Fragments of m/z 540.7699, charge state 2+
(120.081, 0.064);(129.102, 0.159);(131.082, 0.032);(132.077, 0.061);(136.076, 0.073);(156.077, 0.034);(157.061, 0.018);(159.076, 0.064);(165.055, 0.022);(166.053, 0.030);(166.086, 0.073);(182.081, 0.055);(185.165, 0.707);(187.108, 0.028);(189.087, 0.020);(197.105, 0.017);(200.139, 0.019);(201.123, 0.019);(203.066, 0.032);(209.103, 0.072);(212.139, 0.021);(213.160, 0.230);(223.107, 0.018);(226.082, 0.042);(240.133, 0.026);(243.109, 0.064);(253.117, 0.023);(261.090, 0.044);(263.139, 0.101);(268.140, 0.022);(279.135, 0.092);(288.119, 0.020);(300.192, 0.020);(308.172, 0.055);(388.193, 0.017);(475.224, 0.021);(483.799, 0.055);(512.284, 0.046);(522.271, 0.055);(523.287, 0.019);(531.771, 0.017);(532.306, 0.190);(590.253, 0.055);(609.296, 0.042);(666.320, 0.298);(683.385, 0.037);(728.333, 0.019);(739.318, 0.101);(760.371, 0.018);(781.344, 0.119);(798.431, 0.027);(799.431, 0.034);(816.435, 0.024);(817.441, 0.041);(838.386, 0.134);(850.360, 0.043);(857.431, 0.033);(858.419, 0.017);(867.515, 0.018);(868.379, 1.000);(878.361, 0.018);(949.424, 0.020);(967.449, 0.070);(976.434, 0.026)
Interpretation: LVSDGSSRPY (99%)
Modifications: none | Precursor mass error: +0.5 ppm | Backbone bonds with an ion: 8 of 9 | Source protein: NADH dehydrogenase [ubiquinone] iron-sulfur protein 2, mitochondrial (NDUFS2, O75306) | Residues: 411-420 | Species: Homo sapiens | Neutral mass: 1079.525 Da | Stretches of unproven order: S7-R8
Labelled peaks: y_1 +Y (182.081), y_2 +P (279.135), y_4 +SR (522.271), y_5 +S (609.296), y_6 +G (666.320), y_7 +D (781.344), y_8 +S (868.379), y_9 +V (967.449), b_2 +LV (213.160), b_3 +S (300.192), y_9-H2O^2 (475.224), a_2 (185.165), int(VS) (187.108), int(SD) (203.066), int(GSSR) (388.193), Imm-Y (136.076)

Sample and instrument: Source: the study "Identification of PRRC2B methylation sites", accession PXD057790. Source organism: Homo sapiens. The study asks whether arginines in the RG-rich regions of the human RNA-binding protein PRRC2B are methylated. HA-tagged PRRC2B was immunoprecipitated from transfected HEK 293T cells, digested with chymotrypsin and analysed by LC-MS/MS to map methylated arginines. Recorded for this sample: strain: HEK 293T; extract: chymotrypsin digest. Protein digestion was performed with chymotrypsin. Acquisition details: instrument Q Exactive, fragmentation HCD.